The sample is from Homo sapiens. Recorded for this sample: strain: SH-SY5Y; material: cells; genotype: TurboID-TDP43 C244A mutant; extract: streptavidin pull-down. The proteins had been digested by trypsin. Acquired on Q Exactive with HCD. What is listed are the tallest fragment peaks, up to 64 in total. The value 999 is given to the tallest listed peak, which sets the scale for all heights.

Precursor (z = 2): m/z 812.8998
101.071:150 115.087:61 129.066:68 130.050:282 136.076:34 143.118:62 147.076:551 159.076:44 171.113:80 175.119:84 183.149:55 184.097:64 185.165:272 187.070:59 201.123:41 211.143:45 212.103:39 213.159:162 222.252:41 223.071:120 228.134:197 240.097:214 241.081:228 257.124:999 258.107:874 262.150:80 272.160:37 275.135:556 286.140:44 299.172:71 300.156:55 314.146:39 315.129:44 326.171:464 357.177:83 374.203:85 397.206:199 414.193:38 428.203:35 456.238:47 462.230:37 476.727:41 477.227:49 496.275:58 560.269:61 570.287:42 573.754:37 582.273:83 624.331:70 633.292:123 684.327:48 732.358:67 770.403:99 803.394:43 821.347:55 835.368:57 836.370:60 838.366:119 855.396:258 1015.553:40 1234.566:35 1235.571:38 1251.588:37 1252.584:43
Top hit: K(+100.02)AGVNNGNPLDAVQQ (90%)
Modified residues: succinylation on K1
Molecular formula: C67H109N21O26
Share of listed intensity explained: 76%
Bonds covered: 11 of 14
Residues whose order the peaks leave open: K1-A2, G7-N8, D11-A12
Peak assignments: 101.071 imm(Q) | 129.066 y1-H2O | 130.050 y1-NH3 | 143.118 int AV-CO | 147.076 y1 | 159.076 int DA-CO | 171.113 int AV | 183.149 int PL-CO | 187.070 int DA | 201.123 a1 | 211.143 int PL | 212.103 int NP | 228.134 int VQ | 257.124 y2-H2O | 258.107 y2-NH3 | 272.160 a2 | 275.135 y2 | 286.140 int DAV | 299.172 int AVQ | 300.156 b2 | 326.171 int PLD | 357.177 b3 | 374.203 y3 | 397.206 int PLDA | 428.203 b8++ | 456.238 b4 | 476.727 b9++ | 477.227 b9++ 13C | 496.275 int PLDAV | 560.269 y5 | 570.287 b5 | 582.273 b11-NH3++ | 624.331 int PLDAVQ | 684.327 b6 | 770.403 y7 | 838.366 b8-NH3 | 855.396 b8 | 1234.566 b12-NH3 | 1235.571 b12-NH3 13C | 1251.588 b12 | 1252.584 b12 13C